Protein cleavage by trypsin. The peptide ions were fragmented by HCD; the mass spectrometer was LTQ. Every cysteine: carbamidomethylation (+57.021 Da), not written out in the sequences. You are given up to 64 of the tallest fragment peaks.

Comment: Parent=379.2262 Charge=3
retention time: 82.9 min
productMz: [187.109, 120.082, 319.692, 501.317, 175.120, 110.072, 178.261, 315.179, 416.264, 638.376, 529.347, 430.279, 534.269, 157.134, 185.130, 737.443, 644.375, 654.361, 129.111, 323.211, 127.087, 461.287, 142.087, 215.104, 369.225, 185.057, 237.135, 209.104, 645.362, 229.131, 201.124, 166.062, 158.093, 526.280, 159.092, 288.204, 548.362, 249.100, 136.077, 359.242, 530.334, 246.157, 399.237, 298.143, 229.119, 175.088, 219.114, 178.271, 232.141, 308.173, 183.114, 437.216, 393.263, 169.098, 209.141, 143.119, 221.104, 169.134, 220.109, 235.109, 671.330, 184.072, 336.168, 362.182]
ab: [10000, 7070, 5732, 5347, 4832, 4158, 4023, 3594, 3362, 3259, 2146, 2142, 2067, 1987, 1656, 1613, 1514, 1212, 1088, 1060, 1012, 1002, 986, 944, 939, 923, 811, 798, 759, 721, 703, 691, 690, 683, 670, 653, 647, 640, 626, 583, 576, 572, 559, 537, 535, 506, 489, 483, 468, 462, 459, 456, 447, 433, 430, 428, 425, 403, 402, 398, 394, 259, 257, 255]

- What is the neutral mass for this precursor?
  Using (m/z − 1.00728) × 3, the mass is 1134.657 Da.

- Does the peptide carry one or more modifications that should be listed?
  None to report.

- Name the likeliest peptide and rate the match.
  1. DVALVHAAIAR | 99%

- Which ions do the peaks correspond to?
  Imm-H at 110.072 | int(AL-CO) at 157.134 | y1-NH3 at 158.093 | y1 at 175.120 | int(AL) at 185.130 | a2 at 187.109 | int(HA) at 209.104 | int(VH-CO) at 209.141 | b2 at 215.104 | y2-NH3 at 229.131 | int(VH) at 237.135 | y2 at 246.157 | int(VHA) at 308.173 | y6++ at 319.692 | y3 at 359.242 | y7++ at 369.225 | y4 at 430.279 | y9++ at 461.287 | y5 at 501.317 | y6 at 638.376 | y7 at 737.443

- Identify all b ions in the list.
  b2.

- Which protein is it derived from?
  Hydroxypyruvate reductase protein (ttuD, Q2K997), residues 285 to 295.

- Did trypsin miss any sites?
  There are none.